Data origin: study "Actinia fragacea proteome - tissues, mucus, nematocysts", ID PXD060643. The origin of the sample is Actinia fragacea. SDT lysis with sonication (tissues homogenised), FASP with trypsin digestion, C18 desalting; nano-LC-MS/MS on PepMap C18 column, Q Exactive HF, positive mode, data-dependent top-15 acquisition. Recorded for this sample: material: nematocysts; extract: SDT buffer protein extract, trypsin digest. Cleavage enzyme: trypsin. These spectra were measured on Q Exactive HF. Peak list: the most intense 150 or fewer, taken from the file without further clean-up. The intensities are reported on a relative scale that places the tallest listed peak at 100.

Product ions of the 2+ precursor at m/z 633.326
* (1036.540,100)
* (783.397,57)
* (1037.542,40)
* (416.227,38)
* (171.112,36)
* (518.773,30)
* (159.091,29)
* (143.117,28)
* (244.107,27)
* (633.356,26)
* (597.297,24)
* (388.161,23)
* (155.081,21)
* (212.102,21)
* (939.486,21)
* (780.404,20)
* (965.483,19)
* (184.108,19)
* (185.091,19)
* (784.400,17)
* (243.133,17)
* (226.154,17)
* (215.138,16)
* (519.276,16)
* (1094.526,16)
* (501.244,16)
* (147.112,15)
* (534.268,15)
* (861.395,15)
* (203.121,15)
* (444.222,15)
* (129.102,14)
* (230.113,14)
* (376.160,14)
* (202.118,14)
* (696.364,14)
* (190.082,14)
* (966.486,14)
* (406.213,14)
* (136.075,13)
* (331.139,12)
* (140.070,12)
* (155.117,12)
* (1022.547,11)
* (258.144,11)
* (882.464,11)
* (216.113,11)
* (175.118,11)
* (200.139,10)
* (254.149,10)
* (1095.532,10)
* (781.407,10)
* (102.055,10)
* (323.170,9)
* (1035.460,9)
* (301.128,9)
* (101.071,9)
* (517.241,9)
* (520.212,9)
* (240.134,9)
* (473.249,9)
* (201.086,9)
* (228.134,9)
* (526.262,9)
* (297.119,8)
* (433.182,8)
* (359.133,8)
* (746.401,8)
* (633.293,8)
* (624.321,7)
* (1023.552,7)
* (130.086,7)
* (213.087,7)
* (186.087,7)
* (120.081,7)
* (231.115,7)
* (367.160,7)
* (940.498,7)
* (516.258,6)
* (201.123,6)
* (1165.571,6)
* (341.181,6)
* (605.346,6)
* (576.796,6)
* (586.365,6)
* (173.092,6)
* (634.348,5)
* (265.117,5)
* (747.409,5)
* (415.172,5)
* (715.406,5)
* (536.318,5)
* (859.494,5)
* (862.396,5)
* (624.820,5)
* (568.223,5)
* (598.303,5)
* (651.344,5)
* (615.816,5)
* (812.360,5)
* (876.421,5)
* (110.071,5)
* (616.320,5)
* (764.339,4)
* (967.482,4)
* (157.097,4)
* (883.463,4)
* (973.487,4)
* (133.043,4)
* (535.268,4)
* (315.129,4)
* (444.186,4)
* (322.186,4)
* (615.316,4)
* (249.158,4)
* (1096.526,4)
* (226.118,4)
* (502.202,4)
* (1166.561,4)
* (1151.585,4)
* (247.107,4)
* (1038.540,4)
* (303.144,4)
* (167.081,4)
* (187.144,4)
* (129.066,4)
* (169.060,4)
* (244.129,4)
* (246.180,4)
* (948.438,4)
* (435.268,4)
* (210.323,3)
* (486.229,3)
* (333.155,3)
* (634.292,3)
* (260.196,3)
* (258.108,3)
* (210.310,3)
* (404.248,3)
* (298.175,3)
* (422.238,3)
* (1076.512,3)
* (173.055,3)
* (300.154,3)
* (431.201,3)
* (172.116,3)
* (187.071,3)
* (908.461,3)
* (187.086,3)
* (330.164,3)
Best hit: QTPGVSVASYTR 99%
Chemical formula: C54H88N16O19
Calculated monoisotopic mass: 1264.6412 Da
Share of listed intensity explained: 33%
Bond coverage: 8 of 11
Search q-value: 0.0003
Marked peaks:
101.071  a1
136.075  Y immonium
175.118  y1
202.118  a2
212.102  b2-H2O
213.087  b2-NH3
226.118  internal GVS-H2O
230.113  b2
240.134  internal SVA-H2O
244.129  internal GVS
254.149  internal PGV
258.144  internal SVA
341.181  internal PGVS
367.160  b4-NH3
518.773  y10^2
519.276  y10^2 13C
526.262  y4
597.297  y5
598.303  y5 13C
624.321  parent-H2O^2
624.820  parent-H2O^2 13C
651.344  b7-H2O
696.364  y6
783.397  y7
784.400  y7 13C
882.464  y8
883.463  y8 13C
939.486  y9
1036.540  y10
1037.542  y10 13C
1038.540  y10 13C2